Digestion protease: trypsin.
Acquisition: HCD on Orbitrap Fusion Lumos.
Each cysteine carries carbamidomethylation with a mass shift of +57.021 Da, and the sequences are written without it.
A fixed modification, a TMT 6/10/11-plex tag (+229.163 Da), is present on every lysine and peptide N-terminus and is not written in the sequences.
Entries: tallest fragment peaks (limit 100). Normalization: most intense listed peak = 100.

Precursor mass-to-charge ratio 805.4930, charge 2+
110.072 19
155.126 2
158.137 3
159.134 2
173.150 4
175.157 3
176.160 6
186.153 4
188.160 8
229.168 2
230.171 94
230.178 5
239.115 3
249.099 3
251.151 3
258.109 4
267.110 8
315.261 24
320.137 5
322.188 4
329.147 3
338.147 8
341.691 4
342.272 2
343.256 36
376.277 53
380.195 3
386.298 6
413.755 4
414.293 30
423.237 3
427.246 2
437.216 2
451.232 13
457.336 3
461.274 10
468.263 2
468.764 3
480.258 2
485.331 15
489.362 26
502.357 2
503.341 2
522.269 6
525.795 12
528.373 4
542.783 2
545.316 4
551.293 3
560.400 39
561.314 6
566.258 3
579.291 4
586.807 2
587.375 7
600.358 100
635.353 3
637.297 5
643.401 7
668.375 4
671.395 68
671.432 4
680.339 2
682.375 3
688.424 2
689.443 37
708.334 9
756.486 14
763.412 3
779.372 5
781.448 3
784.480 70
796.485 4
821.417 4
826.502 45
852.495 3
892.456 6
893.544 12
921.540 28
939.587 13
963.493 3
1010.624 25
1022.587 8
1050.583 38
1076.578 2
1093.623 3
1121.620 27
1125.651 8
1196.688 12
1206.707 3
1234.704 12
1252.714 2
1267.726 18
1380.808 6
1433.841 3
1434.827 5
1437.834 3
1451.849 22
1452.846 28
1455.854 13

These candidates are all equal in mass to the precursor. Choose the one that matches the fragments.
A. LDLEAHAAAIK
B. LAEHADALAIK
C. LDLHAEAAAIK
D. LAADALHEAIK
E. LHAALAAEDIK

The answer is LAADALHEAIK, option D. Tally of matched b and y ions: 10 for A, 12 for B, 10 for C, 24 for D and 7 for E.

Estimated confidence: 99%
Fragment assignments: b4 600.36; tag ion 230.17; b6 784.48; b5 671.40; y1 376.28; y5 826.50; y3 560.40; b8 1050.58; y4 689.44; b1 343.26; b2 414.29; b7 921.54; b9 1121.62; y2 489.36; y7 1010.62; a1 315.26; Imm-H 110.07; y10 1267.73; b3 485.33; a6 756.49; int ALHE 451.23; y6 939.59; y9 1196.69; b8²⁺ 525.80; a7 893.54; b10 1234.70; b7²⁺ 461.27; int HE 267.11; a8 1022.59; y8 1125.65; int HEA 338.15; a5 643.40; a2 386.30; b9²⁺ 561.31; int HEA-H2O 320.14; int AAD 258.11; precursor-H2O²⁺ 796.49; int ALH 322.19; y4-H2O 671.43; y5²⁺ 413.76; int AADA 329.15; int LHE 380.20; int LH 251.15; int HE-CO 239.12; a3 457.34; a10 1206.71; a9 1093.62; int HE-H2O 249.10; int DALH 437.22